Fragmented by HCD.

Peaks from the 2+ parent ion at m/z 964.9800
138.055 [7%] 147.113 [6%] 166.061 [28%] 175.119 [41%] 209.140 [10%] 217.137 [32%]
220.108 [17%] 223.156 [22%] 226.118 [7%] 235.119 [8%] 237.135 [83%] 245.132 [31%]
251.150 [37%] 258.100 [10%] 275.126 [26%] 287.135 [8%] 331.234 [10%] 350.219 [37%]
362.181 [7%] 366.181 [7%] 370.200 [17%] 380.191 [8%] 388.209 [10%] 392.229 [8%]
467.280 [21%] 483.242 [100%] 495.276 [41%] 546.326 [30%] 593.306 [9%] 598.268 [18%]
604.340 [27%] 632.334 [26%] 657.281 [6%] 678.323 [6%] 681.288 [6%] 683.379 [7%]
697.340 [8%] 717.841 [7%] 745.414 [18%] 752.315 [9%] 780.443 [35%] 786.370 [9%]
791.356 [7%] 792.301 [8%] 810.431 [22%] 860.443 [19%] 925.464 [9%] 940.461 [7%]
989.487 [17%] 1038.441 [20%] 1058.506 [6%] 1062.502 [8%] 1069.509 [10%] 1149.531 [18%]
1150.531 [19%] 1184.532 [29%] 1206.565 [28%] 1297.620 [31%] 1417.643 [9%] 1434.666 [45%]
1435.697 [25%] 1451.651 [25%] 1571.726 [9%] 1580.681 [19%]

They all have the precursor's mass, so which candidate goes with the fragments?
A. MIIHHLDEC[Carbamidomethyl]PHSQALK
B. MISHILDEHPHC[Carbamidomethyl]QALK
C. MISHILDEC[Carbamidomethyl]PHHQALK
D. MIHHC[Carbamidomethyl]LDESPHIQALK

A
Series b and y, matched ions: 20 for A, 4 for B, 4 for C and 3 for D.

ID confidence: 0.99
Ions assigned: 147.11 (y1) | 331.23 (y3) | 546.33 (y5) | 683.38 (y6) | 780.44 (y7) | 940.46 (y8) | 1069.51 (y9) | 1184.53 (y10) | 1297.62 (y11) | 1434.67 (y12) | 717.84 (y12^2) | 1571.73 (y13) | 786.37 (y13^2) | 245.13 (b2) | 495.28 (b4) | 632.33 (b5) | 745.41 (b6) | 860.44 (b7) | 989.49 (b8) | 1149.53 (b9) | 1417.64 (y12-NH3) | 1580.68 (b13-H2O) | 791.36 (b13-NH3^2) | 217.14 (a2) | 467.28 (a4) | 604.34 (a5) | 287.14 (int. SQA) | 388.21 (int. IHH) | 1150.53 (b9 M+1)